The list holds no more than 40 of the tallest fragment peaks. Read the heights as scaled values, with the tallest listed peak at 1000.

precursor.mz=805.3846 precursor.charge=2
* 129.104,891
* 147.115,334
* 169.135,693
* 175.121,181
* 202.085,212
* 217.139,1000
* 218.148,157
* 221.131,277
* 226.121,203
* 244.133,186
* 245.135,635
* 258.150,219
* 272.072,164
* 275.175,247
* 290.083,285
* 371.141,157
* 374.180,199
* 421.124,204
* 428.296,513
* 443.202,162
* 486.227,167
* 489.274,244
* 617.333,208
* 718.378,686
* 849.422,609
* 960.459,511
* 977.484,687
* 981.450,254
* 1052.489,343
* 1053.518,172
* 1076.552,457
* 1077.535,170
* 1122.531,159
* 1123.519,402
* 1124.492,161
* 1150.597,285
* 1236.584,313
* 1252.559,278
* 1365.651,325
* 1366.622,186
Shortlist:
- LMEC[Carbamidomethyl]VQMTQDVQK (0.99)
Formula: C65H112N18O23S3 | Monoisotopic mass: 1608.7310 Da | Share of listed intensity explained: 58% | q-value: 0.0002 | Protein: ATP-dependent 6-phosphofructokinase, platelet type (PFKP, Q01813) | Location: 357-369 | Taxon: Homo sapiens | Order not fixed by the main ion series: L1-M2, D10-V11
Explained peaks:
m/z 147.12: y1
m/z 275.18: y2
m/z 489.27: y4
m/z 617.33: y5
m/z 718.38: y6
m/z 849.42: y7
m/z 977.48: y8
m/z 1076.55: y9
m/z 1236.58: y10
m/z 245.14: b2
m/z 374.18: b3
m/z 129.10: y1-H2O
m/z 258.15: y2-NH3
m/z 960.46: y8-NH3
m/z 217.14: a2
m/z 272.07: int(EC[Carbamidomethyl]-H2O)
m/z 290.08: int(EC[Carbamidomethyl])
m/z 421.12: int(MEC[Carbamidomethyl])

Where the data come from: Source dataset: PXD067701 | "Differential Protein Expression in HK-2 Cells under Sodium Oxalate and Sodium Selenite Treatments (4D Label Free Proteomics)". The biological material was derived from Homo sapiens. The sample: strain: HK-2; material: cells. Digest: trypsin. The mass spectrometer used was Q Exactive, with HCD as the fragmentation method.